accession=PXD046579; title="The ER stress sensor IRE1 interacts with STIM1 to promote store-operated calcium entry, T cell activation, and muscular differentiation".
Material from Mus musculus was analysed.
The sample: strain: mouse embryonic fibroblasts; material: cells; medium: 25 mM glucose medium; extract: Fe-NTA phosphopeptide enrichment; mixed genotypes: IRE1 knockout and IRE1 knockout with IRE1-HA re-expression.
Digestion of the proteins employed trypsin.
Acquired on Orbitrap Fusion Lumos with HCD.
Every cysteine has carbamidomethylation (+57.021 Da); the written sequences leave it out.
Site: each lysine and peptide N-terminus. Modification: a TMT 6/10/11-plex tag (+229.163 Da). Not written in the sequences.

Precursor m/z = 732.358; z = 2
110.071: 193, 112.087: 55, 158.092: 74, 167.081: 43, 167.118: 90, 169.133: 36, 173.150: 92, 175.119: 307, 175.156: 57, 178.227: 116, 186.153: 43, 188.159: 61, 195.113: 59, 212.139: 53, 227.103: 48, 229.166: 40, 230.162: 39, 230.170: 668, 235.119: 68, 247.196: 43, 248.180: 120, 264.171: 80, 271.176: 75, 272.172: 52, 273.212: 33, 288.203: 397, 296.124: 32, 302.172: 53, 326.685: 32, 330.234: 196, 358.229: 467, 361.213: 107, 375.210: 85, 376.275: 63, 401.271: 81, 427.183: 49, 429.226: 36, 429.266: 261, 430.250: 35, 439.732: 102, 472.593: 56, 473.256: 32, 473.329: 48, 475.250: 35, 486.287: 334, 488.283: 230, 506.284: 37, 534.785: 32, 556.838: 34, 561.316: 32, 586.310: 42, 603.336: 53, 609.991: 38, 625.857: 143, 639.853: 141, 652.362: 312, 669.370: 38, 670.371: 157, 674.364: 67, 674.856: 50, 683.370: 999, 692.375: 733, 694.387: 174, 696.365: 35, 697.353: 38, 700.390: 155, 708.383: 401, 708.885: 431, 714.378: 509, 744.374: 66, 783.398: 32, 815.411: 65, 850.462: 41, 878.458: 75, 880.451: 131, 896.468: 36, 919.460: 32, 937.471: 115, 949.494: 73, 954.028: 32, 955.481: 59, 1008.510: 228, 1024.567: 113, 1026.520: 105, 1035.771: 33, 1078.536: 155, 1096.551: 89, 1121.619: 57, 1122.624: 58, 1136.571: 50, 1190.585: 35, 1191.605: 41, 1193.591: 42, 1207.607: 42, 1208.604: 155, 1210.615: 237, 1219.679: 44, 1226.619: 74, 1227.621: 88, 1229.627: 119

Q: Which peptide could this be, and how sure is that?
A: {"QAGPS(+79.97)PEAELR": "99%"}

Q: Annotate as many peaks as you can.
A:
imm R-NH3 112.09
y1-NH3 158.09
y1 175.12
internal PE 227.10
tag ion 230.17
y2-NH3 271.18
y2 288.20
a1 330.23
b1 358.23
a2 401.27
internal PEAE 427.18
b2 429.27
b3 486.29
y4 488.28
b5-H3PO4 652.36
parent-H3PO4 2+ 683.37
y6-H2O 696.37
y6-NH3 697.35
y6 714.38
y7-H3PO4 783.40
b7-H3PO4 878.46
y8-H3PO4 880.45
y9-H3PO4 937.47
b8-H3PO4 949.49
y10-H3PO4 1008.51
b9-H3PO4 1078.54

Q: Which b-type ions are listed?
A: b1, b2 and b3.

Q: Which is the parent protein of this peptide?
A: Ribosome biogenesis regulatory protein homolog (Rrs1, Q9CYH6), residues 52 to 62.